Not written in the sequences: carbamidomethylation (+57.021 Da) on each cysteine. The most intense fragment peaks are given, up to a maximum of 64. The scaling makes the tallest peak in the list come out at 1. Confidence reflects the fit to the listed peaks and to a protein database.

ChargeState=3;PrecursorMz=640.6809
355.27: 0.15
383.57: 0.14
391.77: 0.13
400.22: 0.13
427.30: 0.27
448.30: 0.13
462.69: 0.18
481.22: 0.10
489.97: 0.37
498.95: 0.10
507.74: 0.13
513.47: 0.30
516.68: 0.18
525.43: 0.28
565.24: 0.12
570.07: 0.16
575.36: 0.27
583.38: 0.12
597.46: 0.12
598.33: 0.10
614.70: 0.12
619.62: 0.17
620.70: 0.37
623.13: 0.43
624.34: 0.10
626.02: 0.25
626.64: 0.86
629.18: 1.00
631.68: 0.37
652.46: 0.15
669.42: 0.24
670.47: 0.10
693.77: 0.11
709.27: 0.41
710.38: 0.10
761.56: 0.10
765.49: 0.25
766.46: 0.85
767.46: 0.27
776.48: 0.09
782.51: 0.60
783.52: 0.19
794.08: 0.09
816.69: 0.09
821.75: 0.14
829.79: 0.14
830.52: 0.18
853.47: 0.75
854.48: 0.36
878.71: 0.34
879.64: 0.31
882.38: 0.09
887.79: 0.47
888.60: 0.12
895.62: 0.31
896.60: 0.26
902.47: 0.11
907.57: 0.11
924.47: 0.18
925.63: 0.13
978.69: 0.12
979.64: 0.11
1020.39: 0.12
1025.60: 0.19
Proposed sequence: (+43.01)-NIERLIITASGGSFRDK [good]
Mods: carbamylation on the N-terminus
Chemical formula: C82H138N26O27
Bonds covered: 11 of 16
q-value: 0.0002
Taxon: Bacillus subtilis
Neutral mass: 1919.021 Da
Residues whose order the peaks leave open: N1-E3, R4-L5, F14-D16
Peak assignments:
y12(2+) 626.64
y7 766.46
y8 853.47
b6 782.51
b16(2+) 887.79
y6 709.27
b8-H2O(2+) 489.97
y8 isotope 854.48
b7 895.62
y10(2+) 513.47
y8(2+) 427.30
y7 isotope 767.46
b6-NH3 765.49
b5 669.42
b6 isotope 783.52
y10 1025.60
y9(2+) 462.69
y9 924.47
y11(2+) 570.07
y5 652.46
y6(2+) 355.27
b6(2+) 391.77
b3 400.22
b7(2+) 448.30
y9 isotope 925.63
y4 565.24
b8(2+) 498.95
b5 isotope 670.47
y6 isotope 710.38

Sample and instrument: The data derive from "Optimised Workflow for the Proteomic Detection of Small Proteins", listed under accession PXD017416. The sample was taken from Bacillus subtilis subsp. subtilis str. 168. It compares small protein enrichment on small-pore solid phase material, alternative proteases to trypsin (Lys-C, Arg-C, chymotrypsin) and a proteogenomic search database, and applies the protocol to cells grown under 14 conditions. The sample: strain: 168 trp+; material: cells; extract: Lys-C digest; method: LTQ Orbitrap Elite, CID. The enzyme used for digestion was trypsin. Fragmentation was done with CID. Expect fragment mass errors of up to 0.5 m/z.